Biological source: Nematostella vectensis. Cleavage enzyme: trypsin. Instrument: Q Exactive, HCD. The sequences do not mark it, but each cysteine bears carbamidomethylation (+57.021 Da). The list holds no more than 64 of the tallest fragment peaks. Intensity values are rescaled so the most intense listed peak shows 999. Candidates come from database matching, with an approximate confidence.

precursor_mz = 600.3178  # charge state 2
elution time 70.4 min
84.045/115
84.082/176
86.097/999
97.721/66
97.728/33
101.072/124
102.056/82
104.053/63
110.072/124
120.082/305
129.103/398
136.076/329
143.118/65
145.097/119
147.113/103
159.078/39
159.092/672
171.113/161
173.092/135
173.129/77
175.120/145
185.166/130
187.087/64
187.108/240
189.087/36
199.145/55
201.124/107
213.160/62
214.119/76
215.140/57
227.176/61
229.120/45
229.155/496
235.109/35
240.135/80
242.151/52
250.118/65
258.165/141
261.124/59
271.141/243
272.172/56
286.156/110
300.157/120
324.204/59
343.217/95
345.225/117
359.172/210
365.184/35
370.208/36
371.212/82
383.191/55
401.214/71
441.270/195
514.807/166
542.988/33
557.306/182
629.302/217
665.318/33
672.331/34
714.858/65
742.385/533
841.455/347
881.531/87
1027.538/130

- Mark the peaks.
  175.120: y1, 401.214: y3, 629.302: y5, 742.385: y6, 841.455: y7, 1027.538: y8, 173.092: b2, 359.172: b3, 286.156: y2-H2O, 145.097: a2, 84.045: imm. E-H2O, 86.097: imm. L/I, 102.056: imm. E, 159.092: imm. W

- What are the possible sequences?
  1. TAWVINNPER	very high